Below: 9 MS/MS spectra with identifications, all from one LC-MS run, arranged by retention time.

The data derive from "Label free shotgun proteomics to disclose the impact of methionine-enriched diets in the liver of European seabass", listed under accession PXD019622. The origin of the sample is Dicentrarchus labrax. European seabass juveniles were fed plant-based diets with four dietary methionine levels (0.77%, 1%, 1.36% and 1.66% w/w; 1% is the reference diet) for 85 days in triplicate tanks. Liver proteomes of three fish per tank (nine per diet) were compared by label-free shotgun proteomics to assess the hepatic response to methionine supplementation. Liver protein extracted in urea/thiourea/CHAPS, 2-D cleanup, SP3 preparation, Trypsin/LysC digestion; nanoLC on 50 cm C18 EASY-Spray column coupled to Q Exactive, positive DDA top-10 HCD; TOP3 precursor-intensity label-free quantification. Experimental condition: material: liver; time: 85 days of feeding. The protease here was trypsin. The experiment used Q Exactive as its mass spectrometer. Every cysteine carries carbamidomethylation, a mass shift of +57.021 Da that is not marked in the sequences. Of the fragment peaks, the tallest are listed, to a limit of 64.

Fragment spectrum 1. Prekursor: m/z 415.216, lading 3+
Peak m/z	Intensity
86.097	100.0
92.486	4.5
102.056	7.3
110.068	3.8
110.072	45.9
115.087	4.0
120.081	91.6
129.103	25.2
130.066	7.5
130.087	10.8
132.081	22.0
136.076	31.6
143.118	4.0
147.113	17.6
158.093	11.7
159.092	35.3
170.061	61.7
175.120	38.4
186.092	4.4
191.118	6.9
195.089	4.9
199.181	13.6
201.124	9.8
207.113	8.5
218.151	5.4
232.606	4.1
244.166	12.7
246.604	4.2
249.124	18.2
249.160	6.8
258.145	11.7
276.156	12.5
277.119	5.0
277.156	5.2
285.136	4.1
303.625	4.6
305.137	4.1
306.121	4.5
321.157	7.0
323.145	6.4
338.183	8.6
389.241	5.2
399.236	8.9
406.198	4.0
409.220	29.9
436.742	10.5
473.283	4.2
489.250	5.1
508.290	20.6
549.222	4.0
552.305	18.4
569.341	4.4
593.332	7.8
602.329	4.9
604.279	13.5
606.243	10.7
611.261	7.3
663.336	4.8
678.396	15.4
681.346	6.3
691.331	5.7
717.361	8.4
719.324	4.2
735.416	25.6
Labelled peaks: 175.120 = y1 +R; 338.183 = y2 +Y; 409.220 = y3 +A; 508.290 = y4 +V; 678.396 = y6 +GL; 735.416 = y7 +G; 436.742 = y8(2+) +H; 158.093 = y1-NH3; 321.157 = y2-NH3; 246.604 = b4-NH3(2+); 549.222 = b5-NH3; 606.243 = b6-NH3; 303.625 = b6-NH3(2+); 719.324 = b7-NH3; 195.089 = int(HG); 323.145 = int(ANH); 86.097 = Imm-L/I; 110.072 = Imm-H; 136.076 = Imm-Y; 159.092 = Imm-W
Peptide call: WANHGGLVAYR
Confidence: near certain

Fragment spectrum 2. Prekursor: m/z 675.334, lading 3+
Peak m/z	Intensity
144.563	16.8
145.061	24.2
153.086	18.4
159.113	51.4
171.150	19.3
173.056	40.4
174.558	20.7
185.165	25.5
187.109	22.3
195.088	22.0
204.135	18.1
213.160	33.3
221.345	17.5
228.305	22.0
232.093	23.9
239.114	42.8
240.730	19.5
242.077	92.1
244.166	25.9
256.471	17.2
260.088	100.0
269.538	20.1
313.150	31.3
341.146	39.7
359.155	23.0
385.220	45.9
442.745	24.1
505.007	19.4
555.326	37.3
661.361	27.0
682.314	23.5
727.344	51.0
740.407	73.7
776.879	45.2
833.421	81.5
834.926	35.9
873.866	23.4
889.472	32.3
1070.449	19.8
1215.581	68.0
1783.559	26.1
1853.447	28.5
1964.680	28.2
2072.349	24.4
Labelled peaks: 385.220 = y3 +HTK; 555.326 = y5 +GI; 740.407 = y7 +GQ; 1215.581 = y12; 727.344 = y14(2+) +TH; 776.879 = y15(2+) +V; 833.421 = y16(2+) +L; 173.056 = b2 +DG; 260.088 = b3 +S; 359.155 = b4 +V; 242.077 = b3-H2O; 341.146 = b4-H2O; 145.061 = a2; 232.093 = a3; 159.113 = int(SV-CO); 185.165 = int(VL-CO); 187.109 = int(SV); 195.088 = int(HG); 213.160 = int(VL); 239.114 = int(TH)
Peptide call: DGSVLVTHGGTEMGQGIHTK
Confidence: very likely

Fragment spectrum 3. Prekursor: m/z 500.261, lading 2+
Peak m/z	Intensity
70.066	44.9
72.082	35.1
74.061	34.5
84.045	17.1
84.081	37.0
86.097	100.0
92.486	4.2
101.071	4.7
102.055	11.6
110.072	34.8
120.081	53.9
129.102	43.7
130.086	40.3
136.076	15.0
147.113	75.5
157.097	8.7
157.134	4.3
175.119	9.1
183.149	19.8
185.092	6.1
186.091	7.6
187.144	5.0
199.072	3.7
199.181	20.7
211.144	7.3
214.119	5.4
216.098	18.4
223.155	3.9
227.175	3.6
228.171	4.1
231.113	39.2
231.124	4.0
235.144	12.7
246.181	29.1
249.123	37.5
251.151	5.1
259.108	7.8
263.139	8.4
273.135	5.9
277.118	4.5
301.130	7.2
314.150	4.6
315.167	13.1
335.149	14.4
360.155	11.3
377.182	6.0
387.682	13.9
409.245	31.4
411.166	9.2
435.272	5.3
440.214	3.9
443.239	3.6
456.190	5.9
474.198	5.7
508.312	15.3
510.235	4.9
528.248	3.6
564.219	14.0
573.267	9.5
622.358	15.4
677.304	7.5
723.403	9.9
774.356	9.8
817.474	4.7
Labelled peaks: 147.113 = y1 +K; 246.181 = y2 +V; 409.245 = y3 +Y; 508.312 = y4 +V; 622.358 = y5 +N; 723.403 = y6 +T; 277.118 = b2 +EF; 129.102 = y1-H2O; 130.086 = y1-NH3; 228.171 = y2-H2O; 259.108 = b2-H2O; 360.155 = b3-H2O; 474.198 = b4-H2O; 573.267 = b5-H2O; 102.055 = a1; 249.123 = a2; 315.167 = int(TNV); 377.182 = int(NVY); 72.082 = Imm-V; 74.061 = Imm-T; 84.045 = Imm-E-H2O; 84.081 = Imm-K-NH3; 120.081 = Imm-F; 136.076 = Imm-Y
Peptide call: EFTNVYVK
Confidence: near certain

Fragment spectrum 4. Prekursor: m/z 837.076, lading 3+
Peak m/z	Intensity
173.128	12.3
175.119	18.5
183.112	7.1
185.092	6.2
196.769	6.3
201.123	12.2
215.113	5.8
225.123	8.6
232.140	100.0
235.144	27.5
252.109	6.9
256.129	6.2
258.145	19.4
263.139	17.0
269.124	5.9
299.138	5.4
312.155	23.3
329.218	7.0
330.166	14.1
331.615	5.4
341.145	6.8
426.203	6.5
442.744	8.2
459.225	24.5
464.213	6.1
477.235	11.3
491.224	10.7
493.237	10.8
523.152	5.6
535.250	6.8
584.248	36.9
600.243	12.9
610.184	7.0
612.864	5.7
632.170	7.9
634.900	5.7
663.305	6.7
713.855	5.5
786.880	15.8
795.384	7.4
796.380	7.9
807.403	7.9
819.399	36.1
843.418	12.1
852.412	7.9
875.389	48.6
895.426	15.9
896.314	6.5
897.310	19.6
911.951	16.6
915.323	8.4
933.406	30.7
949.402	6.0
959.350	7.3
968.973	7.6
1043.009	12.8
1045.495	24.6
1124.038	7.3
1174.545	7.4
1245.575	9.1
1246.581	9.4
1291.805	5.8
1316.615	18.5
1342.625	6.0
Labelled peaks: 175.119 = y1 +R; 232.140 = y2 +G; 786.880 = y14(2+); 843.418 = y15(2+) +I; 911.951 = y16(2+) +H; 968.973 = y17(2+) +N; 1124.038 = y19(2+) +YF; 263.139 = b2 +VY; 426.203 = b3 +Y; 215.113 = y2-NH3; 235.144 = a2
Peptide call: VYYFNHITNASQWERPVGDGR
Confidence: very likely

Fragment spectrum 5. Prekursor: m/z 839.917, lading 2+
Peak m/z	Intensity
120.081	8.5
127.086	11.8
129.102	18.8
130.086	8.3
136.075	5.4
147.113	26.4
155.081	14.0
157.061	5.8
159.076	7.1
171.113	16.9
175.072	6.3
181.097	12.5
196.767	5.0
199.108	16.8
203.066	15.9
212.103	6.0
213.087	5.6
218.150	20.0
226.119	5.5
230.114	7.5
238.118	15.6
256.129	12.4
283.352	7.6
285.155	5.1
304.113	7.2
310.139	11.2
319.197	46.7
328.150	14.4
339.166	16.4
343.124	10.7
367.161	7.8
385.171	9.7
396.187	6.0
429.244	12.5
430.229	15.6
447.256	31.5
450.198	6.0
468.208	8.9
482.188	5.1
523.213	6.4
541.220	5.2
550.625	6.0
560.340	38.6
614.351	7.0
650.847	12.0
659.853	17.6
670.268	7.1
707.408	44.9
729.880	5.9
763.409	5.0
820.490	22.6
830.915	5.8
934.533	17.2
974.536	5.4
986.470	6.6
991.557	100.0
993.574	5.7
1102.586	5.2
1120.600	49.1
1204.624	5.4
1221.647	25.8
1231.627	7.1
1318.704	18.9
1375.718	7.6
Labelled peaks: 147.113 = y1 +K; 218.150 = y2 +A; 319.197 = y3 +T; 447.256 = y4 +Q; 560.340 = y5 +L; 707.408 = y6 +F; 820.490 = y7 +L; 934.533 = y8 +N; 991.557 = y9 +G; 1120.600 = y10 +E; 1221.647 = y11 +T; 1318.704 = y12 +P; 659.853 = y12(2+); 1375.718 = y13 +G; 203.066 = b2 +SD; 304.113 = b3 +T; 129.102 = y1-H2O; 130.086 = y1-NH3; 429.244 = y4-H2O; 430.229 = y4-NH3; 974.536 = y9-NH3; 1102.586 = y10-H2O; 1204.624 = y11-NH3; 650.847 = y12-H2O(2+); 729.880 = y14-H2O(2+); 343.124 = b4-H2O; 541.220 = b6-H2O; 670.268 = b7-H2O; 175.072 = a2; 830.915 = p-H2O(2+); 127.086 = int(GP-CO); 155.081 = int(GP); 159.076 = int(TG); 171.113 = int(PT-CO); 181.097 = int(PT-H2O); 199.108 = int(PT); 212.103 = int(QT-H2O); 230.114 = int(QT); 238.118 = int(TGP-H2O); 256.129 = int(TGP); 285.155 = int(GNL); 310.139 = int(PTE-H2O); 328.150 = int(PTE); 385.171 = int(GPTE); 120.081 = Imm-F
Peptide call: SDTGPTEGNLFLQTAK
Confidence: near certain

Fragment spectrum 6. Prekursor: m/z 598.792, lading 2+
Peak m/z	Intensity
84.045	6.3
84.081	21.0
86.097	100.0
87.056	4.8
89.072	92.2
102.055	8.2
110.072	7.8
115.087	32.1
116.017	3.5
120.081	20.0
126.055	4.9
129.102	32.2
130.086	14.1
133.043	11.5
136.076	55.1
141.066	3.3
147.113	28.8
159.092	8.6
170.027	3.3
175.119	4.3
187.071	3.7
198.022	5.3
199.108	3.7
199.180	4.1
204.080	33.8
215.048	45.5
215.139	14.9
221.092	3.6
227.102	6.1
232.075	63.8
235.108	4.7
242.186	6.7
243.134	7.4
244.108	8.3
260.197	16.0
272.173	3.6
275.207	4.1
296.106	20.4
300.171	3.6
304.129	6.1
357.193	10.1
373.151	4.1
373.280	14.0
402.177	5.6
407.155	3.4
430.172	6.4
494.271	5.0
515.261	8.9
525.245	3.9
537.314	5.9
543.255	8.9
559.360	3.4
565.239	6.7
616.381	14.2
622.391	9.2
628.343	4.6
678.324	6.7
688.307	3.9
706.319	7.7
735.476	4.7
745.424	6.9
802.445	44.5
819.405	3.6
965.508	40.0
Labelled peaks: 147.113 = y1 +K; 260.197 = y2 +I; 373.280 = y3 +L; 559.360 = y4 +W; 616.381 = y5 +G; 745.424 = y6 +E; 802.445 = y7 +G; 965.508 = y8 +Y; 232.075 = b2 +AC; 129.102 = y1-H2O; 130.086 = y1-NH3; 242.186 = y2-H2O; 204.080 = a2; 187.071 = int(GE); 221.092 = int(YG); 244.108 = int(GW); 300.171 = int(WL); 357.193 = int(GWL); 373.151 = int(EGW); 407.155 = int(YGEG); 430.172 = int(GEGW); 84.045 = Imm-E-H2O; 84.081 = Imm-K-NH3; 86.097 = Imm-L/I; 102.055 = Imm-E; 133.043 = Imm-C(cam); 136.076 = Imm-Y; 159.092 = Imm-W
Peptide call: ACYGEGWLIK
Confidence: near certain

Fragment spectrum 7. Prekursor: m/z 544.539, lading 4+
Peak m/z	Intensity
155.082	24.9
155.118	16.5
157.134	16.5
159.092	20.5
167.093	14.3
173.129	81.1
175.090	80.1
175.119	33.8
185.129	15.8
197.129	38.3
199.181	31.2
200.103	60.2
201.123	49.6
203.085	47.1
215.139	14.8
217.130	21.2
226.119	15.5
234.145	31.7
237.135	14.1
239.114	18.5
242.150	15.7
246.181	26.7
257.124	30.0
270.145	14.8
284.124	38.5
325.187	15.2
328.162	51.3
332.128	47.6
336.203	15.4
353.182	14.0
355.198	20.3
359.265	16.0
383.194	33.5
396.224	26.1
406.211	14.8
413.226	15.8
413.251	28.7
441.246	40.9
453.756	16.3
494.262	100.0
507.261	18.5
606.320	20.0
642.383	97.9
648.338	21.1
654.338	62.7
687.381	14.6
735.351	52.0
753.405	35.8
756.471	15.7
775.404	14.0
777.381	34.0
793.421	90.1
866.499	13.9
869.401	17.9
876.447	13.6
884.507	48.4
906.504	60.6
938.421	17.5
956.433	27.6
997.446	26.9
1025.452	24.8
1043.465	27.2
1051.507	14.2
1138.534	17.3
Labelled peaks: 234.145 = y2 +SK; 494.262 = y4 +PY; 793.421 = y7 +GNK; 906.504 = y8 +L; 453.756 = y8(2+); 201.123 = b2 +LS; 775.404 = y7-H2O; 270.145 = b3-H2O; 1051.507 = b10-H2O; 1138.534 = b11-H2O; 173.129 = a2; 413.251 = int(LGNK)
Peptide call: LSSSITHEVDSILGNKPYSK
Confidence: very likely

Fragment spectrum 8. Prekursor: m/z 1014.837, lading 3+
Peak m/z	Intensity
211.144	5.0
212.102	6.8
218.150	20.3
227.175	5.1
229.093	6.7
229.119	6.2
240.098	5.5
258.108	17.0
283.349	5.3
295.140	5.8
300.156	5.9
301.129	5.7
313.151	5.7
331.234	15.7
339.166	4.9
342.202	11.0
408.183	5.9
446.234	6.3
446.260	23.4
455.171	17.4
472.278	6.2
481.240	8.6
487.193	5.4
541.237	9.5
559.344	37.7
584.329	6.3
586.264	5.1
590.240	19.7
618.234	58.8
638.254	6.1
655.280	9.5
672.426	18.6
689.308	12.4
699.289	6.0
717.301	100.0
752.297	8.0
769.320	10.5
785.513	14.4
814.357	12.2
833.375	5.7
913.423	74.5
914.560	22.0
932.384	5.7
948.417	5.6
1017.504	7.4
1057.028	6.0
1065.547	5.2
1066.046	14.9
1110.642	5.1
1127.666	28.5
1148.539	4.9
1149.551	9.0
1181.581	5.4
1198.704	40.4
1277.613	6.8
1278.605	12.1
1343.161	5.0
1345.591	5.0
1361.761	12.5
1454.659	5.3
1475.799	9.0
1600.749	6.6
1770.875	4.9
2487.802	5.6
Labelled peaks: 218.150 = y2 +AK; 331.234 = y3 +I; 446.260 = y4 +D; 559.344 = y5 +L; 672.426 = y6 +I; 785.513 = y7 +L; 914.560 = y8 +E; 1127.666 = y10 +NV; 1198.704 = y11 +A; 1361.761 = y12 +Y; 1475.799 = y13 +N; 1065.547 = y20(2+); 455.171 = b4; 618.234 = b5 +Y; 717.301 = b6 +V; 814.357 = b7 +P; 913.423 = b8 +V; 1110.642 = y10-NH3; 1057.028 = y20-NH3(2+); 699.289 = b6-H2O; 590.240 = a5; 689.308 = a6; 212.102 = int(PGG); 227.175 = int(LI); 229.093 = int(NN); 229.119 = int(VE); 300.156 = int(DIA); 301.129 = int(HY); 313.151 = int(PGGT); 342.202 = int(VEL); 487.193 = int(ADHY); 541.237 = int(PGGTNN)
Peptide call: MADHYVPVPGGTNNNNYANVELILDIAK
Confidence: near certain

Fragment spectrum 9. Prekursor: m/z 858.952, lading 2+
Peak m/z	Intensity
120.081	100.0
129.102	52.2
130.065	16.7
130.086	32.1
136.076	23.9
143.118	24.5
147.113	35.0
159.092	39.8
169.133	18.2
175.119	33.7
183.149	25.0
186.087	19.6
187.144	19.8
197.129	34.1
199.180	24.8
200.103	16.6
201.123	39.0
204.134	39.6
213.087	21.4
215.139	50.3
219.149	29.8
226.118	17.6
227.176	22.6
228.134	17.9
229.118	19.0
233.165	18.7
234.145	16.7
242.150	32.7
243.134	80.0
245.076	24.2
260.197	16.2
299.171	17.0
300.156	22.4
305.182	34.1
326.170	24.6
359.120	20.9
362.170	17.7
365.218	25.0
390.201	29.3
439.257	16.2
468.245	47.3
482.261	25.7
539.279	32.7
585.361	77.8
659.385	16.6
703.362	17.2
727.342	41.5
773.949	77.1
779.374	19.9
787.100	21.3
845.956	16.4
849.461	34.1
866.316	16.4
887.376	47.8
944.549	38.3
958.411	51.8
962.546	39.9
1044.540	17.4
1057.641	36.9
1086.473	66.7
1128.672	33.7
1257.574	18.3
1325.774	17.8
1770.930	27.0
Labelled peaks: 175.119 = y1 +R; 659.385 = y6; 944.549 = y9 +TLA; 1057.641 = y10 +I; 1128.672 = y11 +A; 245.076 = b2 +ED; 359.120 = b3 +N
Peptide call: EDNVMAITLALQTAAR
Confidence: very likely
Likely co-fragmented peptide: LEFVDVATGSLGQGLGAACGMAYTGK, 3+, precursor 858.42. Ions: 147.113 = y1; 204.134 = y2; 243.134 = b2; 305.182 = y3; 390.201 = b3; 468.245 = y4; 539.279 = y5; 703.362 = b6; 727.342 = y7; 887.376 = y8; 958.411 = y9; 1086.473 = y11